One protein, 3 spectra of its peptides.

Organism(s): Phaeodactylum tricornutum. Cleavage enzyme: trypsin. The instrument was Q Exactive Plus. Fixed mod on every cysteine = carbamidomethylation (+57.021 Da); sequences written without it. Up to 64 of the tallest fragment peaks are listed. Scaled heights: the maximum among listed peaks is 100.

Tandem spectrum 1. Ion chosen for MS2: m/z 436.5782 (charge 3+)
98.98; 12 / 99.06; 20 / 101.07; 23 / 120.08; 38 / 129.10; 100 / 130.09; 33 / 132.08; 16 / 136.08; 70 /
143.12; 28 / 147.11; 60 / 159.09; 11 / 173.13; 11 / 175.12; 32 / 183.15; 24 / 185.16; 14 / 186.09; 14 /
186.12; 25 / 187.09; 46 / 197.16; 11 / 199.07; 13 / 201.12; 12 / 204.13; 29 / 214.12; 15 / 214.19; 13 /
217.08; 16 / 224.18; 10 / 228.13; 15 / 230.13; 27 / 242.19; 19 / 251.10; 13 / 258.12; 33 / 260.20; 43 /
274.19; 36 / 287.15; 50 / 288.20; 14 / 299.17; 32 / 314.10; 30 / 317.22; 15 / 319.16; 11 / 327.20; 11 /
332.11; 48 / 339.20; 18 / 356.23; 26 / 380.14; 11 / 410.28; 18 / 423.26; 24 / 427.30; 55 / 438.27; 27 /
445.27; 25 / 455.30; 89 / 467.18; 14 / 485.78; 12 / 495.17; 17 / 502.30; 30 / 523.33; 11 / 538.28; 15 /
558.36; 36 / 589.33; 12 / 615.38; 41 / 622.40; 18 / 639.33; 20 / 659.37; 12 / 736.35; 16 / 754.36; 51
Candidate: KINVVDTDYLK [99%]
What each peak is:
ion	m/z
y1-H2O+	129.10
y1-NH3+	130.09
immonium Y	136.08
y1+	147.11
a2+	214.19
b2-H2O+	224.18
b2+	242.19
y2+	260.20
internal DTD-H2O	314.10
internal INV	327.20
internal DTD	332.11
b3-NH3+	339.20
b3+	356.23
internal TDY	380.14
y3+	423.26
a4+	427.30
b4-NH3+	438.27
b4+	455.30
internal DTDY	495.17
y4+	538.28
y5+	639.33
y6-H2O+	736.35
y6+	754.36

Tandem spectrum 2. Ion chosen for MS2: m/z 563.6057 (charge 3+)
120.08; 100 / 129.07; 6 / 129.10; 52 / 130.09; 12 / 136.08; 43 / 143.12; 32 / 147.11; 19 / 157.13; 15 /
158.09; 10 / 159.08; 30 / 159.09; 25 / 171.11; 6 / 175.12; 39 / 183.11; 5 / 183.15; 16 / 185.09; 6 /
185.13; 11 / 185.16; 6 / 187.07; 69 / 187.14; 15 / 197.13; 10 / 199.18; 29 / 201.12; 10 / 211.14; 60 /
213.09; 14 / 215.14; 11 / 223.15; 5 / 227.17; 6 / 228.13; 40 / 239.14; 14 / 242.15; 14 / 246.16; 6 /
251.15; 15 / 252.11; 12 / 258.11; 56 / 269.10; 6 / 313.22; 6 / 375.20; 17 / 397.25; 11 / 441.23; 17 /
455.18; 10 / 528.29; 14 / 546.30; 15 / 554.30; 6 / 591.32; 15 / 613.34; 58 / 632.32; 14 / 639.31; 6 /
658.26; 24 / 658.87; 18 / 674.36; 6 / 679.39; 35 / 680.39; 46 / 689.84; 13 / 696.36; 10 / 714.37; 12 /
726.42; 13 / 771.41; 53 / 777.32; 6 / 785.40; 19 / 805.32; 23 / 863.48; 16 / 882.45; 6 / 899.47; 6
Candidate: NHYGDAFVAWMHIK [99%]
What each peak is:
ion	m/z
immonium F	120.08
y1-H2O+	129.10
y1-NH3+	130.09
immonium Y	136.08
y1+	147.11
immonium W	159.09
b2+	252.11
y3+	397.25
internal WMH	455.18
y4+	528.29
b6+	658.26
y5+	714.37
a7+	777.32
y6+	785.40
b7+	805.32

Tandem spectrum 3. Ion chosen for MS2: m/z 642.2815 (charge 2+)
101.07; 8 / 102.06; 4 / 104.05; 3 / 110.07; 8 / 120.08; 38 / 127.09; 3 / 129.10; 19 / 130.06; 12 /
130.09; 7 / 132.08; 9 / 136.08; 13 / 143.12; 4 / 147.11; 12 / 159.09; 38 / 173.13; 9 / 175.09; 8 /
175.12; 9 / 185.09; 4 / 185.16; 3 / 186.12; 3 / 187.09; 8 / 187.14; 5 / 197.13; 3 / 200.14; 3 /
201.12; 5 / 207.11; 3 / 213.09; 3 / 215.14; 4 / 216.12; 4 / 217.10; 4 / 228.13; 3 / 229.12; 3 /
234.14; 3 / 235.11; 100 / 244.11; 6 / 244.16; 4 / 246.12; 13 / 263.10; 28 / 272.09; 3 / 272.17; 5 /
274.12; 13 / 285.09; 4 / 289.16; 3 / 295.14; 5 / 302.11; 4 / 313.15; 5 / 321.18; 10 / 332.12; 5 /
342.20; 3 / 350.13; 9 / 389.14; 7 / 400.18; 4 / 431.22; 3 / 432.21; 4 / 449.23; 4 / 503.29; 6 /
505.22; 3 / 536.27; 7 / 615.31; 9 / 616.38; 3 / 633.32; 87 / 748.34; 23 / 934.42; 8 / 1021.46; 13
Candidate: DFSWDPSQSSK [99%]
What each peak is:
ion	m/z
immonium Q	101.07
immonium F	120.08
y1-H2O+	129.10
y1-NH3+	130.09
y1+	147.11
immonium W	159.09
internal PS	185.09
internal DP	213.09
y2+	234.14
a2+	235.11
internal SW-CO	246.12
b2+	263.10
internal SW	274.12
internal PSQ-H2O	295.14
internal WD	302.11
internal PSQ	313.15
y3+	321.18
b3-H2O+	332.12
b3+	350.13
internal SWD	389.14
internal PSQS	400.18
y4-H2O+	431.22
y4-NH3+	432.21
y4+	449.23
y5+	536.27
y6-H2O+	615.31
y6+	633.32
y7+	748.34
y8+	934.42
y9+	1021.46

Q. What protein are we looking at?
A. V-type proton ATPase subunit C (PHATRDRAFT_55482, B7FTS7).

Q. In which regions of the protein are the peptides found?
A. KINVVDTDYLK (196-206), DFSWDPSQSSK (327-337), NHYGDAFVAWMHIK (362-375).

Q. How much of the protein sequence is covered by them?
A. The peptides cover 36 of the 443 residues, i.e. 8%.